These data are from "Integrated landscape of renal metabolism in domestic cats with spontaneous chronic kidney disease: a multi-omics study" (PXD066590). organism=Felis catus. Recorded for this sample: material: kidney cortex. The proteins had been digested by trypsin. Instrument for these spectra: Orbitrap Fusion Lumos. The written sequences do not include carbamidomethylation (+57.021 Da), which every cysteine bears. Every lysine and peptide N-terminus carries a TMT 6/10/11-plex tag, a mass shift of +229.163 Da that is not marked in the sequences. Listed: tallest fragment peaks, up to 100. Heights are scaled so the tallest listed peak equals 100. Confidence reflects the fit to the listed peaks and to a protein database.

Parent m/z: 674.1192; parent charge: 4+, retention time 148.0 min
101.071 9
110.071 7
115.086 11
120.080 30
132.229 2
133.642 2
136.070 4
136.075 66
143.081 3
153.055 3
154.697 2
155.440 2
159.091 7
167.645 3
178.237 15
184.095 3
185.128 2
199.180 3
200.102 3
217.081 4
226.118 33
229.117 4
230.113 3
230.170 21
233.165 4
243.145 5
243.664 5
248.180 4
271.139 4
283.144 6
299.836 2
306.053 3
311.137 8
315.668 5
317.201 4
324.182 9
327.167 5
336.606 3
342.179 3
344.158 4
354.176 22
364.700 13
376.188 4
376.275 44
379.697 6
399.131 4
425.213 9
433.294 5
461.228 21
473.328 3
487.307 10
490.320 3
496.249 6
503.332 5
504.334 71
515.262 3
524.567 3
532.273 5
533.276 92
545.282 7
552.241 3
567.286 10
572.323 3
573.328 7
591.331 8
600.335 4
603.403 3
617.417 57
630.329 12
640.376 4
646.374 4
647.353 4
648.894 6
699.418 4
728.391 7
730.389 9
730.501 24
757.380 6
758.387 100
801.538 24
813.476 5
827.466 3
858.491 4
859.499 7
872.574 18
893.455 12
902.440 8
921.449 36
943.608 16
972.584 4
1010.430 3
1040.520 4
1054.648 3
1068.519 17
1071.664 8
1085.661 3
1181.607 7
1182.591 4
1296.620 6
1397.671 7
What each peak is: 376.275 -> y_1+ +K | 504.334 -> y_2+ +Q | 617.417 -> y_3+ +L | 730.501 -> y_4+ +I | 801.538 -> y_5+ +A | 872.574 -> y_6+ +A | 943.608 -> y_7+ +A | 1071.664 -> y_8+ +Q | 648.894 -> y_10++ +PQ | 699.418 -> y_11++ +T | 813.476 -> y_13++ +LD | 317.201 -> b_1+ +S | 533.276 -> b_3+ +TD | 630.329 -> b_4+ +P | 758.387 -> b_5+ +Q | 921.449 -> b_6+ +Y | 1068.519 -> b_7+ +F | 1181.607 -> b_8+ +L | 1296.620 -> b_9+ +D | 1397.671 -> b_10+ +T | 487.307 -> y_2-NH3+ | 1054.648 -> y_8-NH3+ | 640.376 -> y_10-NH3++ | 515.262 -> b_3-H2O+ | 730.389 -> a_5+ | 893.455 -> a_6+ | 1040.520 -> a_7+ | 115.086 -> internal-AA-CO | 143.081 -> internal-AA | 185.128 -> internal-AI | 200.102 -> internal-QA | 217.081 -> internal-TD | 226.118 -> internal-PQ | 229.117 -> internal-LD | 271.139 -> internal-QAA | 283.144 -> internal-YF-CO | 311.137 -> internal-YF | 327.167 -> internal-TPQ | 342.179 -> internal-QAAA | 354.176 -> internal-PQQ | 376.188 -> internal-FLD | 425.213 -> internal-PQQA | 496.249 -> internal-PQQAA | 567.286 -> internal-PQQAAA | 101.071 -> imm Q | 120.080 -> imm F | 136.075 -> imm Y | 230.170 -> intact tag
ID: STDPQYFLDTPQQAAAILQK, almost certain
PTMs: only the fixed ones
Calculated mass: 2692.4478 Da
Bonds covered: 17 of 19
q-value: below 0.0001
Source protein: Hydroxypyruvate isomerase (putative) (HYI, A0ABI8AF89)
Residues the ladder does not order: T2-D3, P11-Q12